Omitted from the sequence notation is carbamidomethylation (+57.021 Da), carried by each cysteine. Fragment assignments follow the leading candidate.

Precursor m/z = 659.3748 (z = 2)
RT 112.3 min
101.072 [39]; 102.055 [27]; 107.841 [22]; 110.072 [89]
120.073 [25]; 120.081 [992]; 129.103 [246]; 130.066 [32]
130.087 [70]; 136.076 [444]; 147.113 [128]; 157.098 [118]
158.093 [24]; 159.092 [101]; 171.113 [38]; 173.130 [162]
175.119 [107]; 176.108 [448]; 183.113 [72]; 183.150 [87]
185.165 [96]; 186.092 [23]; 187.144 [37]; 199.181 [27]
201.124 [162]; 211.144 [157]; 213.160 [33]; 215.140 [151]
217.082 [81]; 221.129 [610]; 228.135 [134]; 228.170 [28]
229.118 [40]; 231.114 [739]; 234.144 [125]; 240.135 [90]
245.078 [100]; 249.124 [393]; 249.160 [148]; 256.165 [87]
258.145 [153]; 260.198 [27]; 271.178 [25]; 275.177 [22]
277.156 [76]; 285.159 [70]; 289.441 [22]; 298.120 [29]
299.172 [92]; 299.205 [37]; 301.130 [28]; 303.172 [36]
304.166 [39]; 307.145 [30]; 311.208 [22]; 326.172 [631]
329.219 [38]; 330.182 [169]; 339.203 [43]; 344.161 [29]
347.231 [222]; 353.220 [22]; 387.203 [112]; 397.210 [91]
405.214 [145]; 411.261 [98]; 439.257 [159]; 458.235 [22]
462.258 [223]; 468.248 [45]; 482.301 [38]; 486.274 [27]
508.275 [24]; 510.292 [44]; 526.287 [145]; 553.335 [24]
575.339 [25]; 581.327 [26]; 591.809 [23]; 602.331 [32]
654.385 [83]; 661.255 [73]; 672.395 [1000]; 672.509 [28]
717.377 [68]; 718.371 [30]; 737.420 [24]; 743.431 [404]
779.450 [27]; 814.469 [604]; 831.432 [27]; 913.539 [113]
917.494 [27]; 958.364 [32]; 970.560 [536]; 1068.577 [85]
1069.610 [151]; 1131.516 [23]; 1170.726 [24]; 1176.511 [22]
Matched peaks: [(120.08, "imm(F)"), (129.10, "y1-H2O"), (130.09, "y1-NH3"), (147.11, "y1"), (157.10, "internal-VG"), (171.11, "internal-VA"), (173.13, "internal-TV-CO"), (183.11, "internal-TV-H2O"), (183.15, "internal-PL-CO"), (201.12, "internal-TV"), (211.14, "internal-PL"), (221.13, "a2"), (228.14, "internal-GVA"), (229.12, "internal-LD"), (231.11, "b2-H2O"), (234.14, "y2"), (240.14, "internal-AAP"), (249.12, "b2"), (256.17, "internal-VGV"), (258.15, "internal-TVG"), (299.17, "internal-GVAA"), (326.17, "internal-PLD"), (329.22, "y3-H2O"), (330.18, "b3-H2O"), (339.20, "internal-VAAP"), (347.23, "y3"), (353.22, "internal-AAPL"), (387.20, "b4-H2O"), (397.21, "internal-APLD"), (405.21, "b4"), (439.26, "internal-PLDL"), (462.26, "y4"), (486.27, "b5-H2O"), (526.29, "internal-PLDLS"), (575.34, "y5"), (654.39, "y6-H2O"), (672.40, "y6"), (743.43, "y7"), (814.47, "y8"), (913.54, "y9"), (970.56, "y10")]
Best candidate: FTVGVAAPLDLSK
ID confidence: 99%
PTMs: none
Chemical formula: C61H100N14O18
Share of listed intensity explained: 73%
Bonds covered: 11 of 12
Precursor neutral mass: 1316.735 Da
Termini: one end was not made by the enzyme

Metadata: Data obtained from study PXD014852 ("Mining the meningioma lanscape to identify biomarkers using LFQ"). Organism(s): Homo sapiens. Sample details: material: brain tumor tissue; clinical group: meningioma. The digesting enzyme was trypsin. For these measurements the instrument was Q Exactive and fragmentation was done by HCD.